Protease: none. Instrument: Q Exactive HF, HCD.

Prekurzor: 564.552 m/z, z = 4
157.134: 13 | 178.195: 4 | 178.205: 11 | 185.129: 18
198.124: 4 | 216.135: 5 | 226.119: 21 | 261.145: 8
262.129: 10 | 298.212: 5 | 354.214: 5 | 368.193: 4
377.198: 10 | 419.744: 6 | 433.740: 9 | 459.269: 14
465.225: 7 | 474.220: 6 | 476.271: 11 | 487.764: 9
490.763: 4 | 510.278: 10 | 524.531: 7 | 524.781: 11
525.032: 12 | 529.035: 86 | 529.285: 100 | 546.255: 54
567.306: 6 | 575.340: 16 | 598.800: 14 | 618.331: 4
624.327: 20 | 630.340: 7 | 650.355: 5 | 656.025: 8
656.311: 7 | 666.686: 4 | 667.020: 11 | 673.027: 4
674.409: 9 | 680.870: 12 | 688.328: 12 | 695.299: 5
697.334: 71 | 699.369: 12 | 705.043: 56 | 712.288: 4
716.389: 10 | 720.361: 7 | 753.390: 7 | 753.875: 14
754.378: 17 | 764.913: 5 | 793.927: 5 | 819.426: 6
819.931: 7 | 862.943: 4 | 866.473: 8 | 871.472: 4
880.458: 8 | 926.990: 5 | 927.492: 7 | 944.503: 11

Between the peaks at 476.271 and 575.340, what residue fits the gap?
For a gap of 99.069, the match is valine (V), with residue mass 99.068.

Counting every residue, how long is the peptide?
Length: 22 residues.

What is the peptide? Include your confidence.
  AAPQKSSGPAINTDDKVVSKIE - 99%

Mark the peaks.
261.145 (y2 +IE), 476.271 (y4 +SK), 575.340 (y5 +V), 674.409 (y6 +V), 459.269 (y8 2+ +DK), 567.306 (y10 2+ +TD), 624.327 (y11 2+ +N), 680.870 (y12 2+ +I), 716.389 (y13 2+ +A), 764.913 (y14 2+ +P), 510.278 (y14 3+), 529.285 (y15 3+ +G), 880.458 (y17 2+ +SS), 944.503 (y18 2+ +K), 705.043 (y20 3+ +PQ), 529.035 (y20 4+), 368.193 (b4), 226.119 (internal GPA), 354.214 (internal PQK)